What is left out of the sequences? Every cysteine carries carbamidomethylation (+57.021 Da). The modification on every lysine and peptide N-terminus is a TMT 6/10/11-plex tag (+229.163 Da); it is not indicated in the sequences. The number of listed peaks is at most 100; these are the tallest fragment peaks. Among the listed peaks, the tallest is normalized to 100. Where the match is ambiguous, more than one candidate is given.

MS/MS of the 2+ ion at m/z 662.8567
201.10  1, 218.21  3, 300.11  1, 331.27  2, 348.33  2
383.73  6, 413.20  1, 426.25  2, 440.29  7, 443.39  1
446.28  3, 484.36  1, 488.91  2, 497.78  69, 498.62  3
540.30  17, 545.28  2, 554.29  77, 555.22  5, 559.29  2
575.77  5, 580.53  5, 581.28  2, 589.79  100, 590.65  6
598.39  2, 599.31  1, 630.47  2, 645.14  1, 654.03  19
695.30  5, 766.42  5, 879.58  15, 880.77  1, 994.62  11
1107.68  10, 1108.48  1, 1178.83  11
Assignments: y_2 (218.21) | y_3 (331.27) | b_5++ (383.73) | b_6++ (440.29) | b_2 (443.39) | y_4 (446.28) | b_7++ (497.78) | b_8++ (554.29) | b_3 (580.53) | b_9++ (589.79) | y_6 (630.47) | precursor-H2O++ (654.03) | b_4 (695.30) | b_5 (766.42) | b_6 (879.58) | b_6 isotope (880.77) | b_7 (994.62) | b_8 (1107.68) | b_8 isotope (1108.48) | b_9 (1178.83)
Best match: VNHDAIDLAQ (prob. 99%)
Modifications: only the fixed ones | Monoisotopic mass: 1323.6986 Da | Mass error: +0.2 ppm | Matched intensity: 86% | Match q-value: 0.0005 | Neutral mass: 1323.699 Da | Cleavage: one end was not made by the enzyme | Order taken from the database: V1-N2

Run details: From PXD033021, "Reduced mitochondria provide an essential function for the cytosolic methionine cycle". Sample origin: Paratrimastix pyriformis. Sample conditions: material: cells; tmt channels: differential centrifugation subcellular fractions (LOPIT). enzyme=trypsin. Setup: Orbitrap Fusion, CID. Fragment m/z values are accurate only to about 0.5.